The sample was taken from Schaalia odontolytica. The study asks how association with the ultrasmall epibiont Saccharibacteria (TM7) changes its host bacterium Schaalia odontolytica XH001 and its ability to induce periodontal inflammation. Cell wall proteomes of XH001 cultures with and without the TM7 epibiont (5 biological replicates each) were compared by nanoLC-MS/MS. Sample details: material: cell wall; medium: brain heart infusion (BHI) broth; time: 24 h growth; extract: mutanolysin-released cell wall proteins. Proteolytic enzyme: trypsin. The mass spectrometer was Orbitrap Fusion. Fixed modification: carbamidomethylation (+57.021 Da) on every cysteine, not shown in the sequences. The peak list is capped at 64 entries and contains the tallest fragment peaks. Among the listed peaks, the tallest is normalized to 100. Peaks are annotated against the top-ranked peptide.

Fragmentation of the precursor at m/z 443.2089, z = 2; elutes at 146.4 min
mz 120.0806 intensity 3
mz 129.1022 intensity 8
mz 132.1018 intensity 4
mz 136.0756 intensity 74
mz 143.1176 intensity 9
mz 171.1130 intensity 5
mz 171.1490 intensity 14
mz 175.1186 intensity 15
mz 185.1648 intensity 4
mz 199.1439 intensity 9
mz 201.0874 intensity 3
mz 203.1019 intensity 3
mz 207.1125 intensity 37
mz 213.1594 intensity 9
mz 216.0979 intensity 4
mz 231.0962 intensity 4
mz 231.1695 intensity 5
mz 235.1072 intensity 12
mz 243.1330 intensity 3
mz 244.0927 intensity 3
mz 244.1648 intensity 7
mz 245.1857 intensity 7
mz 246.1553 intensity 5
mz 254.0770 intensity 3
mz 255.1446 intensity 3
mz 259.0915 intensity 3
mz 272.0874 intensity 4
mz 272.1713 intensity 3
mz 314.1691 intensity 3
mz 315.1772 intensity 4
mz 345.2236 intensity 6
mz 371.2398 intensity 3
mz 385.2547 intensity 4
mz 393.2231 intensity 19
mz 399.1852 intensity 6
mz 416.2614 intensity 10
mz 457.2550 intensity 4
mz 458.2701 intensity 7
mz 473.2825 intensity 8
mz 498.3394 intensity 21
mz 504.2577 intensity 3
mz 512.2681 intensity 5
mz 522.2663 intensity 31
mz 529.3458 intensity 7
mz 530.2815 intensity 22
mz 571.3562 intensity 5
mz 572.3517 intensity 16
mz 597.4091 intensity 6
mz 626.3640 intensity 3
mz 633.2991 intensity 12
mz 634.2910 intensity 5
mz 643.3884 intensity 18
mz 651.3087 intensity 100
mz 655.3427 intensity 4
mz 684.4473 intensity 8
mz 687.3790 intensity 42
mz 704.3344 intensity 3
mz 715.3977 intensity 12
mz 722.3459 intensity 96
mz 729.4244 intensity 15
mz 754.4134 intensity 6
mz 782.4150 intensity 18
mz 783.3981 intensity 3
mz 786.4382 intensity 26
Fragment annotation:
immonium F 120.08
immonium Y 136.08
y1 175.12
internal AE 201.09
a2 207.11
internal EE-CO 231.10
b2 235.11
y2 246.16
internal EE 259.09
y3 393.22
y4-H2O 504.26
y4 522.27
y5-H2O 633.30
y5 651.31
y6-H2O 704.33
y6 722.35
Sequence: YAEEFAR
ID confidence: 99%
Modifications: none; Formula: C40H56N10O13; Calculated monoisotopic mass: 884.4028 Da; Matched intensity: 51%; Bond coverage: 6 of 6; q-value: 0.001; Measured neutral mass: 884.403 Da